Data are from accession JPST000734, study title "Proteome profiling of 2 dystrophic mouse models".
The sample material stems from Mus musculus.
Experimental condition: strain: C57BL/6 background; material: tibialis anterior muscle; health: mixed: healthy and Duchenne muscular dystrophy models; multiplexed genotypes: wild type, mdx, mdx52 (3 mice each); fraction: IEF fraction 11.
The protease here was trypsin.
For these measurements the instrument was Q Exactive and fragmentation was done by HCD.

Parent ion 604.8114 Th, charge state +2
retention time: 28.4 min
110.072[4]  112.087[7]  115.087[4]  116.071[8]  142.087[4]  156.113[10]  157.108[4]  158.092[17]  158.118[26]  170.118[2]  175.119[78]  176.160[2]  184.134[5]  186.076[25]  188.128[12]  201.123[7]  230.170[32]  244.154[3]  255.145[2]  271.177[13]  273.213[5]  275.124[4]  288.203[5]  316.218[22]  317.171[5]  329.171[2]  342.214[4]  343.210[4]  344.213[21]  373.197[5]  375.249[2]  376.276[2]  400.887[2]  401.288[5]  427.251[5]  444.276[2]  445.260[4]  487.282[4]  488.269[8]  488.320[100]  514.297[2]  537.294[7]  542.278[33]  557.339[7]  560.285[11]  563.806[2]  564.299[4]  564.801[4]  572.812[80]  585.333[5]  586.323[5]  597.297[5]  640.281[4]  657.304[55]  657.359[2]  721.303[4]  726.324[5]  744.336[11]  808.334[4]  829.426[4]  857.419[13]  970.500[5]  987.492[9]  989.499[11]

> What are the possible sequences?
(+229.16)-NM(+15.99)DN(+0.98)SLLR
Certainty: confident, 99%

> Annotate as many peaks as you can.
[(488.320, "y4"), (572.812, "parent-CH4SO²⁺"), (175.119, "y1"), (657.304, "b4-CH4SO"), (542.278, "b3-CH4SO"), (230.170, "cleaved tag"), (316.218, "a1"), (344.213, "b1"), (158.092, "y1-NH3"), (857.419, "b6-CH4SO"), (271.177, "y2-NH3"), (744.336, "b5-CH4SO"), (112.087, "immonium R-NH3"), (586.323, "y5-NH3"), (288.203, "y2"), (585.333, "y5-H2O"), (970.500, "b7-CH4SO"), (427.251, "b2-CH4SO"), (401.288, "y3"), (721.303, "b4"), (157.108, "y1-H2O"), (808.334, "b5")]

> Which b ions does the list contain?
b1, b4 and b5.

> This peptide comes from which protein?
Calpain-3 (Capn3, Q64691), residues 293 to 300.

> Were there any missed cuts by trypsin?
Missed sites: 0.